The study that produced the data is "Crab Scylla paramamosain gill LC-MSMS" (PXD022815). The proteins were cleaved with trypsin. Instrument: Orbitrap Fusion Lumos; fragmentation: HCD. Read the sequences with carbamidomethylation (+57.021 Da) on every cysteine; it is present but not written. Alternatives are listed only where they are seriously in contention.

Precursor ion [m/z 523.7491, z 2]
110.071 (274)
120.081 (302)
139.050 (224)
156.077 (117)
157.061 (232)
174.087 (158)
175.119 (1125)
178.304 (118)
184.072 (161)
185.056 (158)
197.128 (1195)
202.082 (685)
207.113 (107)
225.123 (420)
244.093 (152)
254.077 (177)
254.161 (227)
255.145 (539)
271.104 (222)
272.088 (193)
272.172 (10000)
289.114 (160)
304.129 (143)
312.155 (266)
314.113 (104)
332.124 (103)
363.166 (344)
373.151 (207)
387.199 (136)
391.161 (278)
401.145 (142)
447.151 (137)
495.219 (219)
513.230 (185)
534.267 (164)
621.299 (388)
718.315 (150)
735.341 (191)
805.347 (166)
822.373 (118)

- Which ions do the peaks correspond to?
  {"120.08": "imm F", "174.09": "int SN-CO", "175.12": "y1", "184.07": "int SN-H2O", "197.13": "a2", "202.08": "int SN", "207.11": "b2-H2O", "225.12": "b2", "254.16": "y2-H2O", "255.15": "y2-NH3", "271.10": "int SNS-H2O", "272.17": "y2", "289.11": "int SNS", "312.16": "b3", "387.20": "y3", "495.22": "b5-H2O", "513.23": "b5", "534.27": "y4", "621.30": "y5", "718.32": "y6-NH3", "735.34": "y6", "805.35": "y7-NH3", "822.37": "y7"}

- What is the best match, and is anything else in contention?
  1. (pyro)-QLSNSFDPR, probability 99%

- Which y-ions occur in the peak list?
  y1, y2, y3, y4, y5, y6 and y7.